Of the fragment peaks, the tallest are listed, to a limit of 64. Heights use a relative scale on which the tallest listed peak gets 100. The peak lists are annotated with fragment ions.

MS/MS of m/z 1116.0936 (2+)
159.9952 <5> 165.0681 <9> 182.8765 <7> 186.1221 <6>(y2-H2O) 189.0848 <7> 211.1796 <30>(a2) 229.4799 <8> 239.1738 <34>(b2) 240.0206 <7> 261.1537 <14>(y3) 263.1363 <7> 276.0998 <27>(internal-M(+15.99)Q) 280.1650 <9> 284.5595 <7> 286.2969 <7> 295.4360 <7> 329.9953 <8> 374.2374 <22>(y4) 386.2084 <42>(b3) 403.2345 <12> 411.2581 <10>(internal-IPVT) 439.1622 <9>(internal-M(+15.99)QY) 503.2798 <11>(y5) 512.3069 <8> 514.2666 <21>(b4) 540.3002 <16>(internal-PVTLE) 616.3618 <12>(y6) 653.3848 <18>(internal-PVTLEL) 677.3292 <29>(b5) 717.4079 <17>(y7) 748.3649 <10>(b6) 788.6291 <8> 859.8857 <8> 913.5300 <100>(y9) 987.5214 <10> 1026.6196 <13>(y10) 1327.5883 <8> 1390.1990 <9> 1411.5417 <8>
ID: (+26.02)-LVM(+15.99)QYATENIIPVTLELGGK, 0.90
Mods: an acetaldehyde adduct on the N-terminus and oxidation on M3; Monoisotopic mass: 2230.1919 Da; Share of listed intensity explained: 73%; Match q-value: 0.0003; Protein: Aldehyde dehydrogenase (Fjoh_2967, A5FFM7); Order not shown by the fragments: L1-V2, T7-I10, P12-V13, G18-K20

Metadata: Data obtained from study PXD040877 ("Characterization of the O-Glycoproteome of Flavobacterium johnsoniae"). The analysed material came from Flavobacterium johnsoniae UW101. The sample: strain: UW101; material: soluble fraction; extract: SDS-PAGE gel bands, trypsin digest. Digestion protease: trypsin. These spectra were measured on Orbitrap Fusion Lumos.